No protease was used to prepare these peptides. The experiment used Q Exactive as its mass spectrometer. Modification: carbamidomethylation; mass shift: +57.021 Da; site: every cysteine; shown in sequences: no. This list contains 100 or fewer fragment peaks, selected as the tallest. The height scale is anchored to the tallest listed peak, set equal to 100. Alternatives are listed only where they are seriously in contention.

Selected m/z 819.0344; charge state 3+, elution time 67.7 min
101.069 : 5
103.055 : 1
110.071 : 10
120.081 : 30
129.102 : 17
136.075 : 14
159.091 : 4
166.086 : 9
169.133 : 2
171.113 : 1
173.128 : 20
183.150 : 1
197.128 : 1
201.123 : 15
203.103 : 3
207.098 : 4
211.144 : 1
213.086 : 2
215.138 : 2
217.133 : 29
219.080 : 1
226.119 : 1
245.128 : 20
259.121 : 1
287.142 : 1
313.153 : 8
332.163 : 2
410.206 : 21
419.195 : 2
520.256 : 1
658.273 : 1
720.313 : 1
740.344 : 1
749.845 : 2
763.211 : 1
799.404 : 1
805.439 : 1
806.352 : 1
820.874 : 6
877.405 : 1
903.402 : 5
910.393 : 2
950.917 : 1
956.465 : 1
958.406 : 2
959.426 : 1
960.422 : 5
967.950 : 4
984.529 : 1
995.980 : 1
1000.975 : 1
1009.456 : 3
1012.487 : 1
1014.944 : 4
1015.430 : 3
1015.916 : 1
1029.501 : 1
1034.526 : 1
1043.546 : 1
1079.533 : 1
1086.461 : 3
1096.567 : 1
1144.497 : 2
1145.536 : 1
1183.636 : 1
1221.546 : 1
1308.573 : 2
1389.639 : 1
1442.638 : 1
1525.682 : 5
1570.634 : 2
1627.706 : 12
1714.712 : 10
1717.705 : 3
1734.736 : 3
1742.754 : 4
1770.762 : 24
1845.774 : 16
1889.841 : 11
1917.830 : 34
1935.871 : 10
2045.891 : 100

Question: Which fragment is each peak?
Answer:
166.09: y1
313.15: y2
410.21: y3
201.12: b2
332.16: b3
419.20: b4
740.34: b7
903.40: b8
960.42: b9
1525.68: b14
1770.76: b16
1917.83: b17
959.43: b17^2
2045.89: b18
520.26: y4-18
950.92: b17-17^2
1014.94: b18-17^2
173.13: a2
1889.84: a17
217.13: internal PF-28
219.08: internal MS
226.12: internal QP
245.13: internal PF
110.07: H immonium
120.08: F immonium
136.08: Y immonium

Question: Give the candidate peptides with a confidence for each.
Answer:
* SLMSPSHYGPPSFHNMFQPFF (prob. 0.99)

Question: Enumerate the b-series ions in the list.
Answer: b2, b3, b4, b7, b8, b9, b14, b16, b17 and b18.

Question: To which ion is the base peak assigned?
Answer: Identity of m/z 2045.891: b18 - the first 18 residues (SLMSPSHYGPPSFHNMFQ), charge 1+.

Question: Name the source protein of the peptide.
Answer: Clusterin (Clu, Q06890), residues 227 to 247.